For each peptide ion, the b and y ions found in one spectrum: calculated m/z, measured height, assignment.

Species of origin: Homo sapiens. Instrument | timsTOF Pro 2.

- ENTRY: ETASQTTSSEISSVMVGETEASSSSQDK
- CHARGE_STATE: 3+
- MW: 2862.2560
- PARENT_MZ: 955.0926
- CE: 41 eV
262.140 (80%)(y2) 302.135 (65%)(b3)
389.167 (74%)(b4) 469.707 (61%)(y9^2)
477.230 (49%)(y4) 517.225 (74%)(b5)
520.231 (35%)(y10^2) 564.262 (32%)(y5)
613.263 (78%)(y12^2) 618.273 (14%)(b6)
651.294 (61%)(y6) 662.797 (58%)(y13^2)
719.321 (15%)(b7) 728.317 (39%)(y14^2)
738.326 (100%)(y7) 806.353 (28%)(b8)
809.364 (32%)(y8) 921.425 (70%)(y18^2)
938.406 (19%)(y9) 1022.427 (30%)(b10)
1039.454 (74%)(y10) 1135.511 (16%)(b11)
1168.496 (14%)(y11) 1225.518 (53%)(y12)
1281.572 (38%)(y25^2) 1324.586 (14%)(y13)

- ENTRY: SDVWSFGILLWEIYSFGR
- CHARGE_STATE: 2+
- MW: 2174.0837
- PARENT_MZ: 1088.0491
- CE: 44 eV
232.140 (37%)(y2) 302.135 (69%)(b3)
379.209 (45%)(y3) 466.241 (38%)(y4)
488.214 (32%)(b4) 575.246 (100%)(b5)
629.304 (97%)(y5) 722.314 (21%)(b6)
742.388 (18%)(y6) 779.336 (35%)(b7)
871.431 (44%)(y7) 892.420 (39%)(b8)
1005.504 (33%)(b9) 1057.510 (47%)(y8)
1118.588 (26%)(b10) 1170.594 (8%)(y9)
1283.678 (8%)(y10)

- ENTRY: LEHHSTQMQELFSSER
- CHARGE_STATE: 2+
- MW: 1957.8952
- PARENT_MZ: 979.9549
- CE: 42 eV
380.193 (79%)(b3) 517.252 (100%)(b4)
604.284 (93%)(b5) 867.421 (24%)(y7)
1126.520 (64%)(y9) 1442.658 (24%)(y12)